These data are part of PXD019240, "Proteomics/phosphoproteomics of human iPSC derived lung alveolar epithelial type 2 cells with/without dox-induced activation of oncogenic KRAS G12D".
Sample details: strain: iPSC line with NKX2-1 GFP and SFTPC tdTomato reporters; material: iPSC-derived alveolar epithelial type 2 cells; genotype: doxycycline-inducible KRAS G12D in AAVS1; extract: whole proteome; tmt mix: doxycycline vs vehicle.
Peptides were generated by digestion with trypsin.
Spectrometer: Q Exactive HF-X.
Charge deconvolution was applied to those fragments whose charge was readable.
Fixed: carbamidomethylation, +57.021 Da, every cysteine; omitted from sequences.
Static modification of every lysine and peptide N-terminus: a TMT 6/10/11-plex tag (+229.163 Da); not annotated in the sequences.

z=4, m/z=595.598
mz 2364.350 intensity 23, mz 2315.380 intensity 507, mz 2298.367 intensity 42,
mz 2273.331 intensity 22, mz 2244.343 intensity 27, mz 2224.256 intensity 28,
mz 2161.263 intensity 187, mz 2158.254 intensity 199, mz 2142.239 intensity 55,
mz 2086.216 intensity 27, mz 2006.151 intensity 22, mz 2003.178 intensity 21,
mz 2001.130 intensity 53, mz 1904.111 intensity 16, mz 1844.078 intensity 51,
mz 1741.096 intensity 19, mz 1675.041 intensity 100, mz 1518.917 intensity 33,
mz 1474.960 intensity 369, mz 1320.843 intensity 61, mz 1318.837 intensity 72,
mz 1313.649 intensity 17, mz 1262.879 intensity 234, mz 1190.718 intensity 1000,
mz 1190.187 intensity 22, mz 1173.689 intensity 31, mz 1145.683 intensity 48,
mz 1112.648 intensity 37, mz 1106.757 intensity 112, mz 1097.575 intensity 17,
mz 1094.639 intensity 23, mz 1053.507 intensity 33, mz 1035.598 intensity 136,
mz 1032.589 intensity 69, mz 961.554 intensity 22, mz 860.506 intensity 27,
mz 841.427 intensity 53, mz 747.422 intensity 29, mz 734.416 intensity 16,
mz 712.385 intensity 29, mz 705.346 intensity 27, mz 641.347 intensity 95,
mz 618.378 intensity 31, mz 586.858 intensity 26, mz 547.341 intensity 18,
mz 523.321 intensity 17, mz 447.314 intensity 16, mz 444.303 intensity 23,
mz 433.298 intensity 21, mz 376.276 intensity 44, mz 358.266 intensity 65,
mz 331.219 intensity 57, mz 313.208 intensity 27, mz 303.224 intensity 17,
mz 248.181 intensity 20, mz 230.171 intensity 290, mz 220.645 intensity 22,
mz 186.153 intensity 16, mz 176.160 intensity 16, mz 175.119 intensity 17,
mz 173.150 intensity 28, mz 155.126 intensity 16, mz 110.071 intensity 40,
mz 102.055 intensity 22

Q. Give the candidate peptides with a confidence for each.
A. M[Oxidation]VNDAEPDTKKAK
How sure: firm, 99%

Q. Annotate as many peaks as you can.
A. 102.055 -> Imm-E, 230.171 -> cleaved tag, 358.266 -> y1-H2O, 376.276 -> y1, 447.314 -> y2, 641.347 -> b4-CH4SO, 705.346 -> b4, 712.385 -> b5-CH4SO, 841.427 -> b6-CH4SO, 1053.507 -> b8-CH4SO, 1190.187 -> p^2, 1262.879 -> y5, 1474.960 -> y7, 1675.041 -> y9, 1904.111 -> y11, 2003.178 -> y12